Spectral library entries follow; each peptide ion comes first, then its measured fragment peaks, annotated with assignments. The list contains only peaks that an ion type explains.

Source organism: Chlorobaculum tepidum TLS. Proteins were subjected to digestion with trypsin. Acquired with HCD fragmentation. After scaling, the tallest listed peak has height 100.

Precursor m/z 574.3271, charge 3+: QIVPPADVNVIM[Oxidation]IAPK
186.123(10) internal VN-CO
197.129(10) internal VP
214.118(12) internal VN
214.155(19) a2
226.155(6) y2-H2O
242.150(18) b2
244.165(39) y2
261.126(23) internal IM[Oxidation]
266.150(10) internal PPA
284.123(8) internal PAD
315.203(21) y3
323.207(13) b3-H2O
332.165(7) internal M[Oxidation]IA
341.218(13) b3
381.177(100) internal PPAD
428.285(8) y4
438.273(9) b4
445.248(8) internal IM[Oxidation]IA
474.236(6) internal NVIM[Oxidation]
480.247(13) internal PPADV
511.323(12) y5-CH4SO
594.290(21) internal PPADVN
606.360(6) b6
624.407(19) y6-CH4SO
658.883(7) y13-CH4SO++
688.407(45) y6
690.882(10) y13++
703.377(18) b7-H2O
721.389(36) b7
787.474(15) y7
820.458(6) b8
837.520(13) y8-CH4SO
901.517(19) y8
916.489(7) b9-H2O
934.495(11) b9
Conf.: confident

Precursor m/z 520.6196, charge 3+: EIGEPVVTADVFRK
187.072(54) internal GE
197.129(100) internal PV
201.124(10) internal VT
215.139(54) a2
225.124(17) b2-H2O
284.125(9) internal GEP
296.198(17) internal PVV
418.736(9) y7++
450.282(8) y3
468.271(14) y8++
517.804(8) y9++
549.352(19) y4
566.330(47) y10++
664.379(18) y5
735.416(28) y6
836.463(78) y7
935.531(84) y8
1034.601(17) y9
1131.650(7) y10
Conf.: confident

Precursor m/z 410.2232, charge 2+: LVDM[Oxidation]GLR
185.165(62) a2
213.160(7) b2
271.176(5) y2-NH3
288.203(5) y2
328.200(3) y3-NH3
345.224(10) y3
428.261(35) y4-CH4SO
492.260(15) y4
543.288(100) y5-CH4SO
607.286(46) y5
642.356(31) y6-CH4SO
706.353(14) y6
Conf.: confident

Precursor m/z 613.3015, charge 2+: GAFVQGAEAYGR
186.087(2) internal QG
201.087(5) internal AE
215.114(2) y2-NH3
219.149(16) internal FV-CO
228.134(6) internal VQ
232.141(7) y2
247.144(5) internal FV
257.125(4) internal QGA
276.135(53) b3
329.146(2) internal GAEA
347.208(9) a4
375.203(9) b4
378.178(3) y3-NH3
395.204(7) y3
417.199(11) y8-H2O++
426.205(2) y8++
466.241(17) y4
577.272(2) y5-H2O
595.285(12) y5
666.321(13) y6
706.319(2) y7-NH3
723.343(100) y7
833.391(13) y8-H2O
834.375(32) y8-NH3
851.401(83) y8
950.469(26) y9
1097.541(3) y10
Conf.: confident

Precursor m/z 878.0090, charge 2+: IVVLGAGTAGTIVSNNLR
185.165(42) a2
199.144(6) internal VV
213.160(94) b2
242.150(8) internal LGA
270.181(12) internal VLG
288.203(4) y2
312.229(41) b3
341.219(12) internal VLGA
369.251(5) internal VVLG
516.289(5) y4
603.322(24) y5
702.390(26) y6
713.393(4) y15-H2O++
815.475(19) y7
916.522(15) y8
955.530(4) y9-H2O
973.543(70) y9
1044.580(50) y10
1145.627(25) y11
1184.639(9) y12-H2O
1202.649(82) y12
1255.677(4) y13-H2O
1273.686(32) y13
1312.698(14) y14-H2O
1330.708(100) y14
1425.778(5) y15-H2O
1443.793(33) y15
1542.858(10) y16
Conf.: confident